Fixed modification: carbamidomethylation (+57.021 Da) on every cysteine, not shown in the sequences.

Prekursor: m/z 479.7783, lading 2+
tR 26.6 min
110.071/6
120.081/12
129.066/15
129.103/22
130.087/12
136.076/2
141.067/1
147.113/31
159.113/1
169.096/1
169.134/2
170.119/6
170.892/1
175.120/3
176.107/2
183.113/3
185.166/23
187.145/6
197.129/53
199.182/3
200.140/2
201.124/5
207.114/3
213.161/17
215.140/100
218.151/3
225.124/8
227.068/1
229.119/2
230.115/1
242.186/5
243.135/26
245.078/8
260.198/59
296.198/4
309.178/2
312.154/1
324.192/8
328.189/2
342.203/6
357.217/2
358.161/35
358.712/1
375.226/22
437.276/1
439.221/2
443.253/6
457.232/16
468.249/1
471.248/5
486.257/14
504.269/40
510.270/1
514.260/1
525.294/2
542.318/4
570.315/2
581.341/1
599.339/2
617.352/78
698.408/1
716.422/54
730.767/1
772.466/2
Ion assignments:
y1 +K 147.113
y2 +L 260.198
y3 +D 375.226
y4 +E 504.269
y5 +L 617.352
y5++ 309.178
y6 +V 716.422
y6++ 358.712
b2 +EI 243.135
b3 +V 342.203
y1-H2O 129.103
y1-NH3 130.087
y2-H2O 242.186
y3-H2O 357.217
y4-H2O 486.257
y5-H2O 599.339
y6-H2O 698.408
b2-H2O 225.124
b3-H2O 324.192
b4-H2O 437.276
a2 215.140
internal-IV-CO 185.166
internal-DL-CO 201.124
internal-IV 213.161
internal-ED-H2O 227.068
internal-DL 229.119
internal-ED 245.078
internal-LED 358.161
internal-VLED 457.232
internal-LEDL 471.248
First choice: EIVLEDLK
Confidence in the match: firm
Modified residues: none; Precursor mass error: +3.9 ppm; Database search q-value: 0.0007; Source protein: RB1-inducible coiled-coil protein 1 (RB1CC1, Q8TDY2); Protein positions: 956-963; Organism: Homo sapiens; Precursor neutral mass: 957.542 Da; Residues the ladder does not order: E1-I2

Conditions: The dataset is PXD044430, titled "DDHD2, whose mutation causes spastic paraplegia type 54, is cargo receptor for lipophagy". Origin (species): Homo sapiens. Digest: trypsin. Instrument: Orbitrap Fusion Lumos; fragmentation: HCD.